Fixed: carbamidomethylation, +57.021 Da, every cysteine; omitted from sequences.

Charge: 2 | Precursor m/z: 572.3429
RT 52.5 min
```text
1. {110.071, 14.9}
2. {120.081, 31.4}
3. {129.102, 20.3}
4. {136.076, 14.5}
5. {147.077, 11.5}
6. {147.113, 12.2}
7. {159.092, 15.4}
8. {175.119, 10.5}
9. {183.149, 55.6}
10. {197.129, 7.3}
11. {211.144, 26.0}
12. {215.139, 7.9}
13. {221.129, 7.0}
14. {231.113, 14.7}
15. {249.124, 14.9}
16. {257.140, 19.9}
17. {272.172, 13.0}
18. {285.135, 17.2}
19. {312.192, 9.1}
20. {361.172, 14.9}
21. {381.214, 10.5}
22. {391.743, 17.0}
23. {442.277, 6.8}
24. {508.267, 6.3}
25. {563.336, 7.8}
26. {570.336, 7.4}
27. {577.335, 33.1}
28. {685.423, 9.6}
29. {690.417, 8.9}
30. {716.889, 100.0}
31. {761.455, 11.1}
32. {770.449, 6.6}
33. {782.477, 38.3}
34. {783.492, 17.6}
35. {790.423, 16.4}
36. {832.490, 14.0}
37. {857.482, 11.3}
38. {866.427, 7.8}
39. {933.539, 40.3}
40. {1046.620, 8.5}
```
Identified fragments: y1 147.113, y3 381.214, y5 577.335, y6 690.417, y7 761.455, y8 832.490, y9 933.539, y10 1046.620, b2 211.144, b3 312.192, y1-H2O 129.102, a2 183.149, precursor-H2O++ 563.336, Y immonium 136.076
Sequences that fit: {"PLTAALPVYAK": "99%"}
PTMs: none | Elemental formula: C55H90N12O14 | Precursor error: +1.1 ppm | Bonds covered: 8 of 10 | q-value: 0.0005 | Specificity: one end was not made by the enzyme | Order taken from the database: P7-V8, Y9-A10

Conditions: The sample material stems from Arabidopsis thaliana. Total protein from 11-day-old whole seedlings, chloroform-methanol precipitation, urea lysis, DTT/iodoacetamide, overnight tryptic digestion, C18 desalting; label-free LC-MS/MS on an Orbitrap Fusion Lumos. Sample details: material: whole seedlings; time: 11 days old. Proteolytic enzyme: trypsin. Instrument = Orbitrap Fusion Lumos; fragmentation = HCD.